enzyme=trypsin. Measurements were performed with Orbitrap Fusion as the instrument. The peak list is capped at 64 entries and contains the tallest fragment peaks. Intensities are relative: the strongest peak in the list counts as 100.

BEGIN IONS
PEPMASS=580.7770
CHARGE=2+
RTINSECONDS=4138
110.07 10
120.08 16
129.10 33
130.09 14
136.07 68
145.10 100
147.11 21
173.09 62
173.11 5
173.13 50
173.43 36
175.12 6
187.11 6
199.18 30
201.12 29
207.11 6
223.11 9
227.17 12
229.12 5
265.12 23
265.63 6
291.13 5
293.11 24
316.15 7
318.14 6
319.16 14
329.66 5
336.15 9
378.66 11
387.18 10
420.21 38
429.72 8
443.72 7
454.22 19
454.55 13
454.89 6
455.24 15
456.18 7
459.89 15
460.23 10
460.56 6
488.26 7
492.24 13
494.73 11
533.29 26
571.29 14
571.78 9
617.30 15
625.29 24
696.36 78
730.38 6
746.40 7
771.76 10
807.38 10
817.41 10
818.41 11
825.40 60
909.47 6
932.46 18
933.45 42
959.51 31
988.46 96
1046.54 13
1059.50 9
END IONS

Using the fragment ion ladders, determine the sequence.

Since the precursor at m/z 580.7770 has charge 2+, its neutral mass is 1159.539 Da.

Series: y; read from: C-terminus; start: water plus a proton (19.018):
y1 147.11: +128.09 = K
y3 319.16: +172.05 = possibly D + G (order not shown)
y4 420.21: +101.05 = T
y5 533.29: +113.08 = L/I
y6 696.36: +163.07 = Y
y7 825.40: +129.04 = E
y8 988.46: +163.06 = Y
y9 1059.50: +71.04 = A
Last y ion to whole peptide (MH+): 101.05 = T

Reading the b ions from the N-terminus, with a proton (1.007) as the start:
b2 173.09: +172.08 = possibly A + T (order not shown)
b3 336.15: +163.06 = Y

Reading, N- to C-terminus: TAYEYLT<172.05>K (unresolved stretches are given as masses). L stands for leucine or isoleucine, which have the same mass.

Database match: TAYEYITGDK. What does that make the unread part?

The gap of 172.05 is GD, calculated 172.048.
Total: 1159.540 Da calculated, 1159.539 Da from the precursor.

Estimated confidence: confident, 99%
Ion assignments:
* 129.10 = y1-H2O+
* 130.09 = y1-NH3+
* 136.07 = Imm-Y
* 145.10 = a2+
* 147.11 = y1+
* 173.09 = b2+
* 265.12 = internal YE-CO
* 293.11 = internal YE
* 318.14 = b3-H2O+
* 319.16 = y3+
* 336.15 = b3+
* 420.21 = y4+
* 456.18 = internal YEY
* 494.73 = y8++
* 533.29 = y5+
* 696.36 = y6+
* 807.38 = y7-H2O+
* 825.40 = y7+
* 988.46 = y8+
* 1059.50 = y9+